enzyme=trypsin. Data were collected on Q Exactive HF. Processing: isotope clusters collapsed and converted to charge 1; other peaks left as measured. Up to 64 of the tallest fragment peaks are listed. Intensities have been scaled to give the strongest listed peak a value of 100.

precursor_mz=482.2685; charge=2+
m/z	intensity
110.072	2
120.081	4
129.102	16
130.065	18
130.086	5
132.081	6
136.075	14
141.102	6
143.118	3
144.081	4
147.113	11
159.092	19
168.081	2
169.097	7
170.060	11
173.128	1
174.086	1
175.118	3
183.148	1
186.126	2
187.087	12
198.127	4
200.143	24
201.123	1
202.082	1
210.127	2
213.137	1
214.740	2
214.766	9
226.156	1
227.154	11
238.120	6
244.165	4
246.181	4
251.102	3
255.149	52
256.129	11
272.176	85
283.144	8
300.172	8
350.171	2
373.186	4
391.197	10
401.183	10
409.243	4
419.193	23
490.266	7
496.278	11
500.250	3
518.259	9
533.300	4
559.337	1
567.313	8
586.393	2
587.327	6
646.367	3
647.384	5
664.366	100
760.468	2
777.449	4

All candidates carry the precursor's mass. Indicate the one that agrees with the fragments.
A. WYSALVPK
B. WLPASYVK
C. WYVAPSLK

B, namely WLPASYVK. Matched b and y ions per candidate: 3 for A, 8 for B and 2 for C.

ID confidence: firm
Interpreted peaks: 129.10 y1-H2O | 130.09 y1-NH3 | 136.08 immonium Y | 141.10 PA-CO internal | 147.11 y1 | 159.09 immonium W | 169.10 PA internal | 238.12 PAS-H2O internal | 246.18 y2 | 251.10 SY internal | 256.13 PAS internal | 272.18 a2 | 300.17 b2 | 350.17 SYV internal | 409.24 y3 | 419.19 PASY internal | 496.28 y4 | 518.26 PASYV internal | 567.31 y5 | 664.37 y6 | 777.45 y7